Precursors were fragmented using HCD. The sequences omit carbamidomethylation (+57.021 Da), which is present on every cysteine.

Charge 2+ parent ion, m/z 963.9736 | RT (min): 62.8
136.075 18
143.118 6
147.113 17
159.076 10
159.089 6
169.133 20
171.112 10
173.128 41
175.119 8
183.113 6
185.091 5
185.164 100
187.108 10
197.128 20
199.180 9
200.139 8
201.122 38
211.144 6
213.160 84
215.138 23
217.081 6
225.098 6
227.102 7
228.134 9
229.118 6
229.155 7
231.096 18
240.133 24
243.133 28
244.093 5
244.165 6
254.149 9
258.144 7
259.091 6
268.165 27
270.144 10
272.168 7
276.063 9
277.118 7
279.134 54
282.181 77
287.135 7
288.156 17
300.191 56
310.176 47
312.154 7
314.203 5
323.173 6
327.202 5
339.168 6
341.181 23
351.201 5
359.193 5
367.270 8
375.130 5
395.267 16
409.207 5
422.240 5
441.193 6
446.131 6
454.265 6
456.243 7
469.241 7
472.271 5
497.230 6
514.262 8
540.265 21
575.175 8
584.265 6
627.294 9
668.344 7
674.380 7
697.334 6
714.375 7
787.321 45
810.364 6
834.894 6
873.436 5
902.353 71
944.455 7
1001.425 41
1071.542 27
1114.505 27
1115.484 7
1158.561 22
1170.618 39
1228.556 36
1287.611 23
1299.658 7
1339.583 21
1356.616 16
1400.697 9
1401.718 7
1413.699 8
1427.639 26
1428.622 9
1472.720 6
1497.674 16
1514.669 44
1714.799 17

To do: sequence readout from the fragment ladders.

The neutral mass is 1925.933 Da for the 2+ precursor at m/z 963.9736.

Starting from water plus a proton (19.018), the y series reads from the C-terminus:
y2 310.176: +291.158 = perhaps K + Y (order unknown)
y4 540.265: +230.089 = perhaps E + T, or M + V (order unknown)
y5 627.294: +87.029 = S
y6 787.321: +160.027 = C(+57.02)
y7 902.353: +115.032 = D
y8 1001.425: +99.072 = V
y9 1114.505: +113.080 = L/I
y10 1228.556: +114.051 = N
y11 1356.616: +128.060 = Q
y12 1427.639: +71.023 = A
y13 1514.669: +87.030 = S
y15 1714.799: +200.130 = perhaps L/I + S, or T + V (order unknown)
The gap from the last y ion to the whole peptide (MH+) is 212.14, which corresponds to perhaps L/I + V (order unknown)

From a start of one proton (1.007), the b ions read from the N-terminal end:
b2 213.160: +212.153 = perhaps L/I + V (order unknown)
b3 300.191: +87.031 = S

From b 300.191, y 1514.669 and the neutral mass: 113.09 = L/I

So far the sequence reads <gap 212.153>SLSAQNLVDCS<gap 230.089><gap 291.158>, with masses in place of the unread parts. L = Leu or Ile.

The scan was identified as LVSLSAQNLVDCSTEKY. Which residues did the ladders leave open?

212.153: LV, 212.152 by calculation
230.089: TE, 230.090 by calculation
291.158: KY, 291.158 by calculation
Total: 1925.940 Da calculated, 1925.933 Da from the precursor.

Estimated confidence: firm
Matched peaks:
136.075  Y immonium
159.076  internal-SA
173.128  internal-SL-CO
183.113  internal-SL-H2O
185.164  a_2
187.108  internal-VS
200.139  internal-NL-CO
201.122  internal-SL
213.160  b_2
228.134  internal-NL
231.096  internal-TE
240.133  internal-EK-H2O
258.144  internal-EK
270.144  internal-SLS-H2O
276.063  internal-DC
282.181  b_3-H2O
287.135  internal-SAQ
288.156  internal-SLS
300.191  b_3
310.176  y_2
327.202  internal-NLV
341.181  internal-TEK-H2O
359.193  internal-TEK
375.130  internal-VDC
395.267  b_4-H2O
540.265  y_4
627.294  y_5
787.321  y_6
873.436  b_16^2+
902.353  y_7
1001.425  y_8
1114.505  y_9
1228.556  y_10
1339.583  y_11-NH3
1356.616  y_11
1427.639  y_12
1514.669  y_13
1714.799  y_15